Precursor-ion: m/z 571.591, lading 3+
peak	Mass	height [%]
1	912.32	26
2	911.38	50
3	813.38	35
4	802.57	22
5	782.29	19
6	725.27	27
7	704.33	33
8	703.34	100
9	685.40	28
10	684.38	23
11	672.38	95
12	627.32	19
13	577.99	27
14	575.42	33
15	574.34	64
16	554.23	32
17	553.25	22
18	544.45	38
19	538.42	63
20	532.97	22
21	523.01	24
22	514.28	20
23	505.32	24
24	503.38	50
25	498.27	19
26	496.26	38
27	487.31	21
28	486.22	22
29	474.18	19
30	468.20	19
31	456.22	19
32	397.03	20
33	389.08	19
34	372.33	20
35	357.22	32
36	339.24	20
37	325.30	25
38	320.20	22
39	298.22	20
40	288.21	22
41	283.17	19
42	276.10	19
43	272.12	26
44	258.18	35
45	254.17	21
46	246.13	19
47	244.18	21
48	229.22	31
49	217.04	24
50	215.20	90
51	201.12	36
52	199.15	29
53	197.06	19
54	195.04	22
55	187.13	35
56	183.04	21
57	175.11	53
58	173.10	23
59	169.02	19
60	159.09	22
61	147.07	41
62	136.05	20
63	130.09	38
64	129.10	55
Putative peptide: RGS[Phospho]GSAEGEVEASQLR [about even]; or RGSGS[Phospho]AEGEVEASQLR [about even]
Species: Mus musculus
Precursor neutral mass: 1711.751 Da
Peak identities (first sequence): 129.10 -> a1, 175.11 -> y1, 283.17 -> b3-H3PO4, 288.21 -> y2, 456.22 -> b9++, 498.27 -> b6-H3PO4, 503.38 -> y4, 574.34 -> y5, 575.42 -> y5 iso1, 627.32 -> b7-H3PO4, 685.40 -> y6-H2O, 703.34 -> y6, 704.33 -> y6 iso1, 725.27 -> b7, 782.29 -> b8, 802.57 -> y7, 813.38 -> b9-H3PO4, 911.38 -> b9, 912.32 -> b9 iso1

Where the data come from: Biological source: Mus musculus. The instrument was Orbitrap Fusion Lumos. Fragment masses are of low resolution, good to about 0.5 m/z.